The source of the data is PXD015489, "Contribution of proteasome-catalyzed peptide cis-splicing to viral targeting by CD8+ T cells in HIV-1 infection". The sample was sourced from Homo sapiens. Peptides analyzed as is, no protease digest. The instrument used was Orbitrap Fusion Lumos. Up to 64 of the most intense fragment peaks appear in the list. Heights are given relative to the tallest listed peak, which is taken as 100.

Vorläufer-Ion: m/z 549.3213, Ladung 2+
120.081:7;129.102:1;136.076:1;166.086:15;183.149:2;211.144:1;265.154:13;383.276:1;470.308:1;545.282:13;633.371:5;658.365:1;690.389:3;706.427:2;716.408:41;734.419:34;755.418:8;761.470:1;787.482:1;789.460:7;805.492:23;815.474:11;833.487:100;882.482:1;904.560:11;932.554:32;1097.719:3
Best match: RIISYTVVF
Confidence in the match: 99%
Competing matches: n/a
Mods: none | Monoisotopic mass: 1096.6281 Da | Explained intensity: 88% | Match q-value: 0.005 | From protein: Receptor-type tyrosine-protein phosphatase F (PTPRF, P10586) | Protein positions: 947-955 | Species: Homo sapiens | Measured neutral mass: 1096.628 Da
Annotated peaks: [(120.081, "immonium F"), (136.076, "immonium Y"), (166.086, "y1"), (265.154, "y2"), (383.276, "b3"), (470.308, "b4"), (633.371, "b5"), (706.427, "a6"), (716.408, "b6-H2O"), (734.419, "b6"), (805.492, "a7"), (815.474, "b7-H2O"), (833.487, "b7"), (904.560, "a8"), (932.554, "b8")]